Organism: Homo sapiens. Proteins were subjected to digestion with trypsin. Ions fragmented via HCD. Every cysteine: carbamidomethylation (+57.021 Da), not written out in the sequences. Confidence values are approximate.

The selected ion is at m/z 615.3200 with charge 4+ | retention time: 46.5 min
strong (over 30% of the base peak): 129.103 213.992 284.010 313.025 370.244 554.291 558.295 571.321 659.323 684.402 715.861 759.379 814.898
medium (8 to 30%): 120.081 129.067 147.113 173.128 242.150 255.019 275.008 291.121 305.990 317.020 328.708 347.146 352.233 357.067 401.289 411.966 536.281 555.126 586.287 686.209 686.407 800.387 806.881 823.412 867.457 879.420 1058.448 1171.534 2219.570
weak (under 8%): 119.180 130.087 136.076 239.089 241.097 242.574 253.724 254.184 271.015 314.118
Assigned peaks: b2-18^2 at 120.081 | y1-18 at 129.103 | y1-17 at 130.087 | y1 at 147.113 | internal-QI at 242.150 | b3-18 at 352.233 | b3 at 370.244 | b5-17 at 554.291 | y10^2 at 558.295 | b5 at 571.321 | y12^2 at 659.323 | b6 at 684.402 | y13^2 at 715.861 | y14^2 at 759.379 | y15-17^2 at 814.898 | y15^2 at 823.412 | y16-17^2 at 879.420
Proposed peptides: {"KQISNLQ(+0.98)QSISDAEQRGENALK": 0.75, "KQISNLQQSISDAEQRGENALK as its M+1 isotope": 0.10}
Organism: Homo sapiens | Observed mass: 2457.251 Da